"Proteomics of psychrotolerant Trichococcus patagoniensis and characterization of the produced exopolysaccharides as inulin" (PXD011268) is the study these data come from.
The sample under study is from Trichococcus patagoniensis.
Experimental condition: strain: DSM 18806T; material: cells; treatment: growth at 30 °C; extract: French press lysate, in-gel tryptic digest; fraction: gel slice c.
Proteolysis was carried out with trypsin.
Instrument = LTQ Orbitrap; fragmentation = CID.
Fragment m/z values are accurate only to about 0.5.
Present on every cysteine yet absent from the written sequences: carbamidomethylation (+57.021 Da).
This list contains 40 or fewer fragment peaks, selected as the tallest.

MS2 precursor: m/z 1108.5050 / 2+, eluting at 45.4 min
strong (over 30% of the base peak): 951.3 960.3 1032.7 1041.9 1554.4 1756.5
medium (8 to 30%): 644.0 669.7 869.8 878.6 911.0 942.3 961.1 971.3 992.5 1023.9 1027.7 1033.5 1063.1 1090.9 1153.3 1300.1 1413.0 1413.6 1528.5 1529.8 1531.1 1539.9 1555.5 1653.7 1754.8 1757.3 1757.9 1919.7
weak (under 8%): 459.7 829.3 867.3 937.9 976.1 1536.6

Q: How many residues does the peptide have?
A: The peptide is 20 residues long.

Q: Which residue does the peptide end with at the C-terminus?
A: Aspartate (D)

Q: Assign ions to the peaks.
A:
mz,ion
459.7,y3 +YYD
1063.1,y8
1554.4,y13
1653.7,y14 +V
1754.8,y15 +T
1153.3,b12
1300.1,b13 +F
1413.6,b14 +L
1528.5,b15 +D
829.3,b16 2+ +E
1756.5,b17 +V
878.6,b17 2+
1919.7,b18 +Y
960.3,b18 2+
1041.9,b19 2+ +Y
1536.6,y13-H2O
644.0,b7-H2O
951.3,b18-H2O 2+
1032.7,b19-H2O 2+
1555.5,y13 isotope
1757.3,b17 isotope

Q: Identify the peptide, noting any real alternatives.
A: SDAGMTVPSHGLFLDEVYYD (0.99)

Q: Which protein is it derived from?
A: tRNA pseudouridine synthase A (truA, A0A2T5IM93), residues 227 to 246.

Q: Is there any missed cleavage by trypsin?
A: The peptide contains none.

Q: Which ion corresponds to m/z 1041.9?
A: The signal at m/z 1041.9 corresponds to b19 2+, namely the first 19 residues (SDAGMTVPSHGLFLDEVYY), charge 2+.